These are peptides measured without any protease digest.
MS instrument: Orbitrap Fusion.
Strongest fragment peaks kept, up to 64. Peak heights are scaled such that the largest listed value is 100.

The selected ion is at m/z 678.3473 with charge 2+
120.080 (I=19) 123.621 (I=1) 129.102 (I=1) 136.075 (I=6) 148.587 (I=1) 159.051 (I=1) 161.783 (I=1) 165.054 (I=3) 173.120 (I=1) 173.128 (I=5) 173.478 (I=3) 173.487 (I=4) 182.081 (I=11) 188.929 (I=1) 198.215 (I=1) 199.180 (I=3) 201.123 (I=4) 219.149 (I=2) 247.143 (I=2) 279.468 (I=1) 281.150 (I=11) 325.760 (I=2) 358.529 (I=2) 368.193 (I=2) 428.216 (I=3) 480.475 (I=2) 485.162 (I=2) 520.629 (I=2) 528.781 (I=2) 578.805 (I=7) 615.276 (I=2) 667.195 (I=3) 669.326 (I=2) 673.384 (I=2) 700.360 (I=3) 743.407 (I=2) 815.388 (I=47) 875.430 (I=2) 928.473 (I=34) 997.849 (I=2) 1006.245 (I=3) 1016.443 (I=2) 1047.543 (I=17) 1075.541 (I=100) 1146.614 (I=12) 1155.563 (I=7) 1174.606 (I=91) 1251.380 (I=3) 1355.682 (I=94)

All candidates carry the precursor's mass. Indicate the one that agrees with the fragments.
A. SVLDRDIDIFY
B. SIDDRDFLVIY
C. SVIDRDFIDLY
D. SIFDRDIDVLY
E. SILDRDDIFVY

E, i.e. SILDRDDIFVY. Ion matches (b and y): 2 for A, 4 for B, 2 for C, 4 for D and 10 for E.

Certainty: high
Ions assigned: 120.080 is imm(F), 136.075 is imm(Y), 173.128 is a2, 182.081 is y1, 201.123 is b2, 219.149 is int. FV-CO, 247.143 is int. FV, 281.150 is y2, 428.216 is y3, 578.805 is b10-H2O^2, 700.360 is b6, 815.388 is b7, 928.473 is b8, 1047.543 is a9, 1075.541 is b9, 1146.614 is a10, 1155.563 is y9, 1174.606 is b10, 1355.682 is precursor